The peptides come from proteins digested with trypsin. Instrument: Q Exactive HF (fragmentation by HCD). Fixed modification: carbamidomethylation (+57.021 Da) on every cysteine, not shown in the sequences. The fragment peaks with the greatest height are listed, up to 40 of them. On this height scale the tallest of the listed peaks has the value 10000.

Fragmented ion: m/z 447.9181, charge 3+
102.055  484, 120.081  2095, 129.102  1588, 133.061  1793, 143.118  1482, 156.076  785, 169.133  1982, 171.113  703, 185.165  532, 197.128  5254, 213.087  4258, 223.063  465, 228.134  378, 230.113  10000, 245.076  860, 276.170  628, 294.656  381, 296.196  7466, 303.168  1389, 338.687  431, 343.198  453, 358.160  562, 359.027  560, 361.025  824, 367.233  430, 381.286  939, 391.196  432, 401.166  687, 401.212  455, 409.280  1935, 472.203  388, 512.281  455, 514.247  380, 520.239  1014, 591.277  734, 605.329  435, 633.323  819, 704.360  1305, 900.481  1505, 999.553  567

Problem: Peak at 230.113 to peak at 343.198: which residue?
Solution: A residue mass of 113.084, that of leucine or isoleucine (L/I), matches the observed gap of 113.085.

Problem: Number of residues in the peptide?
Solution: 12 residues in total.

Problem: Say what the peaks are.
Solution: 133.061 = y1 +N; 230.113 = y2 +P; 343.198 = y3 +I; 276.170 = b2 +FK; 391.196 = b3 +D; 520.239 = b4 +E; 633.323 = b5 +I; 704.360 = b6 +A; 401.212 = b7^2+ +P; 900.481 = b8 +V; 999.553 = b9 +V; 213.087 = y2-NH3; 605.329 = a5; 169.133 = int. PV-CO; 197.128 = int. PV; 245.076 = int. DE; 296.196 = int. PVV; 358.160 = int. DEI; 367.233 = int. APVV; 409.280 = int. PVVI; 102.055 = imm E; 120.081 = imm F

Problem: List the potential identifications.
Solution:
  FKDEIAPVVIPN (0.99)

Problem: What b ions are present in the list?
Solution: b2, b3, b4, b5, b6, b7, b8 and b9.

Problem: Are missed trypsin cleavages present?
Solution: The number of missed sites is 1: after K2.